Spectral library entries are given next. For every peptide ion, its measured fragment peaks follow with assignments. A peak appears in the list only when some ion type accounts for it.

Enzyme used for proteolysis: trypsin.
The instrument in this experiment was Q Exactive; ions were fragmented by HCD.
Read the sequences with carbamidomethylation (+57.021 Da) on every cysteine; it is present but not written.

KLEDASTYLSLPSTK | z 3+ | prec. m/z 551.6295
136.08 / 100 [Y immonium]
432.25 / 76 [y4]
632.36 / 63 [y6]
908.43 / 25 [b8]
727.36 / 20 [b7-H2O]
745.44 / 19 [y7]
129.10 / 17 [y1-H2O]
173.13 / 16 [int LS-CO]
745.38 / 15 [b7]
147.11 / 14 [y1]
545.33 / 13 [y5]
248.16 / 10 [y2]
201.12 / 9 [int LS]
215.14 / 9 [int LE-CO]
185.09 / 9 [int PS]
268.13 / 8 [int PST-H2O]
890.42 / 8 [b8-H2O]
414.24 / 8 [y4-H2O]
626.31 / 8 [b6-H2O]
243.13 / 7 [int LE]
130.09 / 7 [y1-NH3]
159.09 / 7 [y3-H2O^2]
644.32 / 6 [b6]
335.19 / 6 [y3]
557.30 / 6 [b5]
486.26 / 6 [b4]
286.14 / 4 [int PST]
Confidence in the match: almost certain

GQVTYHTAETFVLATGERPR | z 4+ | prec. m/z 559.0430
186.09 / 100 [b2]
774.41 / 89 [y14^2]
136.08 / 65 [Y immonium]
110.07 / 65 [H immonium]
120.08 / 62 [F immonium]
169.06 / 54 [b2-NH3]
562.30 / 42 [y15^3]
450.26 / 42 [y8^2]
843.44 / 41 [y15^2 iso1]
723.89 / 40 [y13^2]
499.79 / 38 [y9^2]
683.36 / 31 [y18^3]
842.94 / 31 [y15^2]
688.37 / 21 [y12^2]
102.06 / 19 [E immonium]
623.85 / 19 [y11^2]
573.33 / 17 [y10^2]
393.72 / 17 [y7^2]
Confidence in the match: highly likely

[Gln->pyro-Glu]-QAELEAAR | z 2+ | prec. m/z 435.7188
446.24 / 100 [y4]
317.19 / 88 [y3]
175.12 / 49 [y1]
559.32 / 41 [y5]
102.06 / 28 [E immonium]
183.08 / 28 [b2]
155.08 / 27 [a2]
312.12 / 27 [b3]
246.16 / 23 [y2]
428.22 / 17 [y4-H2O]
670.35 / 14 [y6-H2O]
243.13 / 12 [int EL]
215.14 / 10 [int EL-CO]
425.20 / 8 [b4]
158.09 / 8 [y1-NH3]
397.21 / 8 [a4]
284.12 / 7 [a3]
225.12 / 7 [int EL-H2O]
229.13 / 7 [y2-NH3]
688.37 / 6 [y6]
280.16 / 5 [y5^2]
300.17 / 4 [y3-NH3]
201.09 / 4 [int AE]
101.07 / 4 [Q immonium]
112.09 / 2 [R-NH3 immonium]
Confidence in the match: almost certain

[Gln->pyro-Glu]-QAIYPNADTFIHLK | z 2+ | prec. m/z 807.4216
136.08 / 100 [Y immonium]
1155.62 / 51 [y10]
120.08 / 37 [F immonium]
578.31 / 33 [y10^2]
129.10 / 23 [y1-H2O]
147.11 / 20 [y1]
110.07 / 13 [H immonium]
397.25 / 13 [y3]
1058.58 / 12 [y9]
659.85 / 10 [y11^2]
212.10 / 10 [int PN]
296.16 / 10 [b3]
944.51 / 9 [y8]
101.07 / 8 [Q immonium]
130.09 / 8 [y1-NH3]
873.47 / 7 [y7]
268.17 / 7 [a3]
260.20 / 6 [y2]
283.14 / 6 [int PNA]
569.80 / 6 [y10-NH3^2]
758.45 / 6 [y6]
398.17 / 3 [int PNAD]
Confidence in the match: almost certain